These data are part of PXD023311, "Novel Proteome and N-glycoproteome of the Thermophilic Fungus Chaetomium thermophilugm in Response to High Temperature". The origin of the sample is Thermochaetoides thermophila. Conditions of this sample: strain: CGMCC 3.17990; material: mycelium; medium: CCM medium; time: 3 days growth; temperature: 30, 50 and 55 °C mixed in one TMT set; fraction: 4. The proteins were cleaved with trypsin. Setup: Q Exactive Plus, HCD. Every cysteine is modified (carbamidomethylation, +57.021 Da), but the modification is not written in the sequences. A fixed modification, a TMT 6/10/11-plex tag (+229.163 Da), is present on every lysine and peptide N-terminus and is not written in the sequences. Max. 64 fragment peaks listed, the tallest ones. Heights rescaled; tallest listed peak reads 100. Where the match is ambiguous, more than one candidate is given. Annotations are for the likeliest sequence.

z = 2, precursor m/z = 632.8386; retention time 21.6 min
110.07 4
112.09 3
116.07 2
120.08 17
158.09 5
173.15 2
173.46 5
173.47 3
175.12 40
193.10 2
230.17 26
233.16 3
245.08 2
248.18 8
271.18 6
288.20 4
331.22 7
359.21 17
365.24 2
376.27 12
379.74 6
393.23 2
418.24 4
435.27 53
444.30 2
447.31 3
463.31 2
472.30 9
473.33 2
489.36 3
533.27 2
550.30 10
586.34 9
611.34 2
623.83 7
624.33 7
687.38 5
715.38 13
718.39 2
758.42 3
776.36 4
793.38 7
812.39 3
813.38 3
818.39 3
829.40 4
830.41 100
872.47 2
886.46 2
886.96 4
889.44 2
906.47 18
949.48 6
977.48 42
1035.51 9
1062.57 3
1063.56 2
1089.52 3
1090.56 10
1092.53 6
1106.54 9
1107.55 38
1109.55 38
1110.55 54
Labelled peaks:
112.09 imm R-NH3
120.08 imm F
158.09 y1-NH3
175.12 y1
230.17 tag ion
245.08 int ED
271.18 y2-NH3
288.20 y2
331.22 a1
359.21 b1
418.24 y3-NH3
435.27 y3
444.30 a2
472.30 b2
533.27 y4-NH3
550.30 y4
586.34 b3
623.83 prec-H2O 2+
624.33 prec-NH3 2+
687.38 a4
715.38 b4
776.36 y6-NH3
793.38 y6
812.39 b5-H2O
813.38 b5-NH3
830.41 b5
889.44 y7-NH3
906.47 y7
949.48 a6
977.48 b6
1090.56 b7
Candidate peptides:
- ELNEDFIR (confidence 99%)
PTMs: only the fixed ones
Molecular formula: C53[13C]4H90N13[15N]O18
Monoisotopic mass: 1263.6662 Da
Mass error: -2.8 ppm
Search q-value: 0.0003
Protein's organism: Chaetomium thermophilum
Neutral mass: 1263.663 Da
Order taken from the database: none